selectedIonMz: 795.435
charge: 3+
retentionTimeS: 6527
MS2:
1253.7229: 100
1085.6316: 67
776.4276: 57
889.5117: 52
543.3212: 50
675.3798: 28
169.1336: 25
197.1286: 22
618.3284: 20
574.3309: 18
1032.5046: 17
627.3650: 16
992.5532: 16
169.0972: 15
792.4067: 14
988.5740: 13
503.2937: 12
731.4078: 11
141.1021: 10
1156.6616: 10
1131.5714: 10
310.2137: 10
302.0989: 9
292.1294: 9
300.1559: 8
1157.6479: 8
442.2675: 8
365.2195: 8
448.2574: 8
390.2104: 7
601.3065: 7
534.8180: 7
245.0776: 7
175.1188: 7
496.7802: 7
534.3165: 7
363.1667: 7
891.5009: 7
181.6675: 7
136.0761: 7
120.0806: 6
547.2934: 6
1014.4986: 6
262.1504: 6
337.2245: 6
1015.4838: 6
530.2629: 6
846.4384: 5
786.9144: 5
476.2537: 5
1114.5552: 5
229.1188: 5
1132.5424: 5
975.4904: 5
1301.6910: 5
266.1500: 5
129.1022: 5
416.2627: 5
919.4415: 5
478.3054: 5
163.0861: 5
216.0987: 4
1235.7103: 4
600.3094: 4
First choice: W[+3.9949]TAIAAIDEGVPAPVLTTALQSR [90%]
Modifications: oxidation to kynurenine on W1; Theoretical neutral mass: 2383.2747 Da; Matched intensity: 83%; Protein: Probable 6-phosphogluconate dehydrogenase,decarboxylating Gnd2 (gnd2, O06574); Position in protein: 288-310; Protein's organism: Mycobacterium tuberculosis; Neutral mass: 2383.283 Da; Order taken from the database: W1-T2, E9-G10
Labelled peaks:
y1+: 175.1188
y2+: 262.1504
y3+: 390.2104
y4+: 503.2937
y5+: 574.3309
y6+: 675.3798
y7+: 776.4276
y8+: 889.5117
y9+: 988.5740
y10+: 1085.6316
y10++: 543.3212
y11+: 1156.6616
y12+: 1253.7229
y12++: 627.3650
b2+: 292.1294
b3+: 363.1667
b4+: 476.2537
b5+: 547.2934
b6+: 618.3284
b7+: 731.4078
b8+: 846.4384
b10+: 1032.5046
b11+: 1131.5714
y10-H2O++: 534.3165
y12-H2O+: 1235.7103
b6-H2O+: 600.3094
b10-H2O+: 1014.4986
a1+: 163.0861
a4+: 448.2574
PA-CO internal: 141.1021
PA internal: 169.0972
VP-CO internal: 169.1336
VP internal: 197.1286
QS internal: 216.0987
ID internal: 229.1188
DE internal: 245.0776
PAP internal: 266.1500
AID internal: 300.1559
DEG internal: 302.0989
PVL internal: 310.2137
VPAP internal: 365.2195
PAPVL internal: 478.3054
y10-H2O++ iso1: 534.8180

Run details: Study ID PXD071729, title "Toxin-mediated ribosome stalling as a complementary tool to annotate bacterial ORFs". Organism(s): Mycobacterium tuberculosis H37Rv. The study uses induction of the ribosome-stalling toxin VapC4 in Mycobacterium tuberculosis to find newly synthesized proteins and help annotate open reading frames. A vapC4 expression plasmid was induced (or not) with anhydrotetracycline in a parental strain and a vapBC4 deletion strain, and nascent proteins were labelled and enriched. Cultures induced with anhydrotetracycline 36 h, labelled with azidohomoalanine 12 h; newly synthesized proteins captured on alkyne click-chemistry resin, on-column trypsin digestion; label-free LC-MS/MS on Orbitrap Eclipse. Digestion enzyme: trypsin. The instrument in this experiment was Orbitrap Eclipse.